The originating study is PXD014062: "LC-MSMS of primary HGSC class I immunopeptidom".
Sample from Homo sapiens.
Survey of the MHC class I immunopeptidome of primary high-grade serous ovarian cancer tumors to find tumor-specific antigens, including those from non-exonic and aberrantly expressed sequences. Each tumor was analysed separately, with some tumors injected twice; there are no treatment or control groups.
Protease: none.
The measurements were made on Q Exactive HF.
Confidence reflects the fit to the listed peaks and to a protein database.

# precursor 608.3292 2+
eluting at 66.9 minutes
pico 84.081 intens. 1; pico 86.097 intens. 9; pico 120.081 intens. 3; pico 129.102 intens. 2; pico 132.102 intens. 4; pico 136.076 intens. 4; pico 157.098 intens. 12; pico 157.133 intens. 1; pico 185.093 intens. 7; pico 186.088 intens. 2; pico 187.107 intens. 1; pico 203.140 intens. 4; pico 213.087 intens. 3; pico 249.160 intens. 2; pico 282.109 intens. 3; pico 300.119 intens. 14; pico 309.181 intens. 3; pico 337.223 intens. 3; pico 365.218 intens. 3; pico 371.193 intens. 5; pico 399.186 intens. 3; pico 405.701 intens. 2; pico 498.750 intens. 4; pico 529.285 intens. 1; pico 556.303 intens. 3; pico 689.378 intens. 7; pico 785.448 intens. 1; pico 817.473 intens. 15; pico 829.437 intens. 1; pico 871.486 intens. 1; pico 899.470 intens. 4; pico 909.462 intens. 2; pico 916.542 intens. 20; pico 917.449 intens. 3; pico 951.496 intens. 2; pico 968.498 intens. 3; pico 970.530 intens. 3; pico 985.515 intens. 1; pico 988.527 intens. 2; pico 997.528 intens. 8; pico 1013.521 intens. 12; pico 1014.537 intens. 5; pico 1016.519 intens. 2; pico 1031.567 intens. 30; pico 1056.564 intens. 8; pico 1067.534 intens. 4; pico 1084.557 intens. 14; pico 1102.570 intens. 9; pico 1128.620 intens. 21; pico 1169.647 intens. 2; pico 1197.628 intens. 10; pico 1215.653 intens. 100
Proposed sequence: SPDVKRCLNAL
ID confidence: 99%
Modified residues: none
Theoretical neutral mass: 1214.6441 Da
Precursor error: -0.2 ppm
Cleavages seen: 8 of 10
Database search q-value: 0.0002
Protein's organism: Homo sapiens
Interpreted peaks:
  132.102 y(1)
  203.140 y(2)
  689.378 y(6)
  817.473 y(7)
  916.542 y(8)
  1031.567 y(9)
  1128.620 y(10)
  185.093 b(2)
  300.119 b(3)
  399.186 b(4)
  899.470 b(8)
  1013.521 b(9)
  1084.557 b(10)
  1014.537 y(9)-NH3
  556.303 y(10)-NH3^2
  282.109 b(3)-H2O
  498.750 b(9)-NH3^2
  1067.534 b(10)-NH3
  157.098 a(2)
  371.193 a(4)
  871.486 a(8)
  1056.564 a(10)
  1215.653 parent
  186.088 internal NA
  213.087 internal PD
  84.081 K-NH3 immonium
  86.097 L/I immonium